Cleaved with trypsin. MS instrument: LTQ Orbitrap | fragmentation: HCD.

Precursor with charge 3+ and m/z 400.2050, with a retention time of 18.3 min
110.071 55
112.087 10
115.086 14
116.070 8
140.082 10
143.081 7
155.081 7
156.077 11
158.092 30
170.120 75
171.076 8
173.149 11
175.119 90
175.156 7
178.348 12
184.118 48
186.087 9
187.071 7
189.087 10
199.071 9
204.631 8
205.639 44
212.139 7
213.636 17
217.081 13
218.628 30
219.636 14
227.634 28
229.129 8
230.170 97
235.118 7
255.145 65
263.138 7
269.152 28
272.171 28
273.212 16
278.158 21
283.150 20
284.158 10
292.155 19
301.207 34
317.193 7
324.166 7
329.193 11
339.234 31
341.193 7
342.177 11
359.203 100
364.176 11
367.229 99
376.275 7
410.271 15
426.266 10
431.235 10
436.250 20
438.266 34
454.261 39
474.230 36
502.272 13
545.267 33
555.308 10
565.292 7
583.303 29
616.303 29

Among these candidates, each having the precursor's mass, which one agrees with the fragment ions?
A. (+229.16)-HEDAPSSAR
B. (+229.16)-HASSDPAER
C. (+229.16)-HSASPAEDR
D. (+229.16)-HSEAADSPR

Answer D: (+229.16)-HSEAADSPR. b and y ions matched: 3 for A, 6 for B, 5 for C and 12 for D.

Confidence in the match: 0.99
Peaks accounted for: immonium H (110.071), immonium R-NH3 (112.087), AA-CO internal (115.086), AA internal (143.081), y1-NH3 (158.092), y1 (175.119), b1^2 (184.118), AD internal (187.071), SE-CO internal (189.087), SE-H2O internal (199.071), SE internal (217.081), b2-H2O^2 (218.628), b2^2 (227.634), tag ion (230.170), y2-NH3 (255.145), y2 (272.171), b3-H2O^2 (283.150), b3^2 (292.155), a1 (339.234), y3-H2O (341.193), y3-NH3 (342.177), y3 (359.203), b1 (367.229), a2 (426.266), b2-H2O (436.250), b2 (454.261), y4 (474.230), y5 (545.267), a3 (555.308), b3-H2O (565.292), b3 (583.303), y6 (616.303)